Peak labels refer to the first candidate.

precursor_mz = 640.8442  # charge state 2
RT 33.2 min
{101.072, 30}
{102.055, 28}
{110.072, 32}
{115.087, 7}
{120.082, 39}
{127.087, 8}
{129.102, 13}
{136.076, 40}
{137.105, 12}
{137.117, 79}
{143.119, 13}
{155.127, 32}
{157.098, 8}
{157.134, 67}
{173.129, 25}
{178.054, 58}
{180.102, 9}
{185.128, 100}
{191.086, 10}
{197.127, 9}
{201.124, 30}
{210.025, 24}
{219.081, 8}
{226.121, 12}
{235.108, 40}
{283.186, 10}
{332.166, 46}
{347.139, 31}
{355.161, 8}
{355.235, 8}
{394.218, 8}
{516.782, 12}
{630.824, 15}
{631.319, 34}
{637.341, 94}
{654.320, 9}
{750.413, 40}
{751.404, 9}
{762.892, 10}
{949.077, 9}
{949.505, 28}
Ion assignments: 101.072 (imm(Q)); 102.055 (imm(E)); 137.117 (y1-18); 155.127 (y1); 157.134 (a2); 185.128 (b2); 283.186 (y2); 332.166 (b3); 347.139 (int M[+15.9949]AQ); 355.161 (int PQE); 394.218 (y3-18); 637.341 (y5)
Ranking:
1) AIM[+15.9949]AQLPQEQK[+8.0142], near certain, 99%
Modified residues: oxidation on M3 and a heavy SILAC label on K11
Monoisotopic mass: 1279.6686 Da
Share of listed intensity explained: 48%
Bonds covered: 5 of 10
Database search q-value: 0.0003
From protein: Catenin alpha-1 (CTNNA1, P35221)
Location: 671-681
Precursor neutral mass: 1279.674 Da

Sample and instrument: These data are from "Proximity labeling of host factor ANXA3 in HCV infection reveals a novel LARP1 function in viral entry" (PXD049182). Recorded for this sample: organism: Homo sapiens; hepatitis C virus; strain: Huh7.5; material: cell lysate streptavidin pull-down; extract: biotinylated proteins, streptavidin enrichment, in-gel trypsin digest. The digestion used trypsin. Instrument: Q Exactive, HCD.